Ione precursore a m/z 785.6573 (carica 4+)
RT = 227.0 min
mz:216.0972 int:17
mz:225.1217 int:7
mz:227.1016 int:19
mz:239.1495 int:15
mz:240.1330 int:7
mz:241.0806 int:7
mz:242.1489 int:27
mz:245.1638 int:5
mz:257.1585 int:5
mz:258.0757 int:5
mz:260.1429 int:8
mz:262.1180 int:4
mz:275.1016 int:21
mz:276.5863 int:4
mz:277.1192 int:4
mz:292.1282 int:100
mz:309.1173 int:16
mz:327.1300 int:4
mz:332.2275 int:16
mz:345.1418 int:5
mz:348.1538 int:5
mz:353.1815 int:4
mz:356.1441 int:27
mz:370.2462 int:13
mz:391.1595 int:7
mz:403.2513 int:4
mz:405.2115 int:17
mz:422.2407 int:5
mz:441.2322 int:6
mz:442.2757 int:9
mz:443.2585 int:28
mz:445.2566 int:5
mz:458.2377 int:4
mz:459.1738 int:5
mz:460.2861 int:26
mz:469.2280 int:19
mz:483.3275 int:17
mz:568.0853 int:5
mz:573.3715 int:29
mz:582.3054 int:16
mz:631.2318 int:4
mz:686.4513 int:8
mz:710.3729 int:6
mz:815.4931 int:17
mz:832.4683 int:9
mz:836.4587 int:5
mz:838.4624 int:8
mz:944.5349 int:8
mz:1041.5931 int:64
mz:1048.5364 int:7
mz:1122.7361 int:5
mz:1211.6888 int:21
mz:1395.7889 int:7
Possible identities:
  YQLQSQENFEAFMKAIGLPEELIQKGK	probable
Elemental formula: C142H223N35O43S
Monoisotopic mass: 3138.6060 Da
Mass error: -1.9 ppm
Matched intensity: 77%
Bonds covered: 10 of 26
Protein's organism: Homo sapiens
Neutral mass: 3138.600 Da
Assigned peaks: 332.23 (y3), 460.29 (y4), 573.37 (y5), 686.45 (y6), 815.49 (y7), 944.53 (y8), 1041.59 (y9), 1211.69 (y11), 292.13 (b2), 405.21 (b3), 442.28 (y4-H2O), 443.26 (y4-NH3), 275.10 (b2-NH3), 216.10 (int(QS)), 227.10 (int(PE)), 242.15 (int(QL)), 257.16 (int(QK)), 260.14 (int(MK)), 262.12 (int(NF)), 277.12 (int(FE)), 327.13 (int(SQE-H2O)), 345.14 (int(SQE)), 348.15 (int(FEA)), 356.14 (int(PEE)), 370.25 (int(IQK)), 391.16 (int(ENF)), 469.23 (int(LPEE)), 483.33 (int(LIQK)), 710.37 (int(PEELIQ))

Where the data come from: Sample organism: Homo sapiens. Recorded for this sample: material: colon mucosa biopsy (sigmoid); clinical group: ulcerative colitis (non-inflamed tissue); method: nanoLC C18, Q Exactive Plus, positive DDA, label-free. The peptides come from proteins digested with trypsin. Fragment ions were generated by HCD.